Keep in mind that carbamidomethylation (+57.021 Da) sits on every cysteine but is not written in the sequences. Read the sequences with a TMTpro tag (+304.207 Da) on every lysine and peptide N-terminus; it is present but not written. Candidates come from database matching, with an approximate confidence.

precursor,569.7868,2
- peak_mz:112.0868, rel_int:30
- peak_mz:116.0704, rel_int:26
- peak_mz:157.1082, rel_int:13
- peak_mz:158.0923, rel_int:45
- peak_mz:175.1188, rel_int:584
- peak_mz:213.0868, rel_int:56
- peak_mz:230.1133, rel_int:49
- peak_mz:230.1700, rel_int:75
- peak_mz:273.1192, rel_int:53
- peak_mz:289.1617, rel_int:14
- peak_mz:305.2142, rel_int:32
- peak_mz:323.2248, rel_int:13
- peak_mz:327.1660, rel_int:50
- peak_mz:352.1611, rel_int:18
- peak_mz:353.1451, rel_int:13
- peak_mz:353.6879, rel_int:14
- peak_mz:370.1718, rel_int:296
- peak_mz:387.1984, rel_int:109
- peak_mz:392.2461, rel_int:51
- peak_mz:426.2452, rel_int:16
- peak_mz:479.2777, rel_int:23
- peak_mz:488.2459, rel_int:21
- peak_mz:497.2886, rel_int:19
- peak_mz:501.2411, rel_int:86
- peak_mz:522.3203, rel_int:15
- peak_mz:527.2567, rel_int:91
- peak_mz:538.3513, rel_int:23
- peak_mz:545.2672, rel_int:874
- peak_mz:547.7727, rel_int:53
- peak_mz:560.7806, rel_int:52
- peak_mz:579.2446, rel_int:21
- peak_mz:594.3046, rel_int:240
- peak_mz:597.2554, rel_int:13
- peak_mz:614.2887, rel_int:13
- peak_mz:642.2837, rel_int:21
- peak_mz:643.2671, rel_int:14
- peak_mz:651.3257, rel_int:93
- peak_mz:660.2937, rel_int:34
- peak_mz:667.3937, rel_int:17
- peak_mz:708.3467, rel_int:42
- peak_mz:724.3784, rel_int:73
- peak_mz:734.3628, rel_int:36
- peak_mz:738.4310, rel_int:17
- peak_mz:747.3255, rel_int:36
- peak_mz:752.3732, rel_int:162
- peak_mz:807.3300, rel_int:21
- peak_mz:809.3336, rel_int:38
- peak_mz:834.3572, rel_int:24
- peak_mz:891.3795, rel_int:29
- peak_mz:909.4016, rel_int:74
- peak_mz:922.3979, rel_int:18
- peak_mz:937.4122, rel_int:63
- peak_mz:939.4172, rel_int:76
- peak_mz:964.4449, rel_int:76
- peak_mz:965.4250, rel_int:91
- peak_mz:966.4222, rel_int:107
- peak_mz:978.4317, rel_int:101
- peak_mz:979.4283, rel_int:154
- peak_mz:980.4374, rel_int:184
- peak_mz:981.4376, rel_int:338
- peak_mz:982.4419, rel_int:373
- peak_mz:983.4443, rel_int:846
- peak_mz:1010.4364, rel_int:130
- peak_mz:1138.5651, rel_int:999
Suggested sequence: SSDGTPDR
Confidence: 99%
Mods: only the fixed ones | Calculated monoisotopic mass: 1137.5587 Da | Error: +0.3 ppm | Residues the ladder does not order: P6-D7
Explained peaks: 1138.5651 = precursor, 545.2672 = y5, 175.1188 = y1, 370.1718 = y3-NH3, 594.3046 = b3, 752.3732 = b5, 387.1984 = y3, 651.3257 = b4, 527.2567 = y5-H2O, 964.4449 = b7, 724.3784 = a5, 273.1192 = y2-NH3, 560.7806 = precursor-H2O(2+), 392.2461 = b1, 158.0923 = y1-NH3, 747.3255 = y7, 734.3628 = b5-H2O, 660.2937 = y6, 305.2142 = whole tag, 112.0868 = imm(R-NH3), 479.2777 = b2, 488.2459 = y4, 642.2837 = y6-H2O, 643.2671 = y6-NH3, 157.1082 = y1-H2O

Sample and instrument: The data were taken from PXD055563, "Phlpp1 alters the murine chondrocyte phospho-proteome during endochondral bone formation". The biological material was derived from Mus musculus. Experimental condition: material: chondrocytes; extract: total protein (unenriched); fraction: 07. Protease for the digest: trypsin. Run on Orbitrap Fusion Lumos.